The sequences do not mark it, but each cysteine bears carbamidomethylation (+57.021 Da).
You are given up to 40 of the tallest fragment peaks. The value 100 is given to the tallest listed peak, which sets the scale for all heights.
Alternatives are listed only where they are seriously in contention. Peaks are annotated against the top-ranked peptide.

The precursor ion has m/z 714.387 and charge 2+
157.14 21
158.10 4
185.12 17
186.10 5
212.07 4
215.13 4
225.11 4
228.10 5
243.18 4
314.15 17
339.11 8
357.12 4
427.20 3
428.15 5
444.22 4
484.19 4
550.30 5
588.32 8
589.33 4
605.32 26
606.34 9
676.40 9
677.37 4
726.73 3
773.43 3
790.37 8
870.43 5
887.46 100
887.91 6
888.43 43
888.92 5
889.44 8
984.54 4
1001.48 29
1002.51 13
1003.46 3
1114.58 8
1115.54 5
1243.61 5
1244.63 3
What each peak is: y5+ (605.32), y6+ +A (676.40), y6++ (339.11), y7+ +N (790.37), y8+ +P (887.46), y8++ (444.22), y9+ +N (1001.48), y10+ +L (1114.58), y11+ +E (1243.61), b2+ +AI (185.12), b3+ +E (314.15), b4+ +L (427.20), y5-NH3+ (588.32), y7-NH3+ (773.43), y8-NH3+ (870.43), y9-NH3+ (984.54), a2+ or y1-H2O+ (157.14), y5-NH3+ 13C (589.33), y5+ 13C (606.34), y6+ 13C (677.37), y9+ 13C (1002.51), y10+ 13C (1115.54), y11+ 13C (1244.63)
Top hit: AIELNPNAPGLYR (near certain)
Mods: none | Chemical formula: C64H102N18O19 | Intensity explained: 73% | Neutral mass: 1426.759 Da

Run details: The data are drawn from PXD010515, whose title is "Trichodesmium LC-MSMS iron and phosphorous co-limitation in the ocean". Sampled organism(s): Trichodesmium erythraeum IMS101. Experimental condition: strain: IMS101. The proteins had been digested by trypsin. Measurements were performed with Orbitrap Fusion as the instrument. Fragment masses are of low resolution, good to about 0.5 m/z.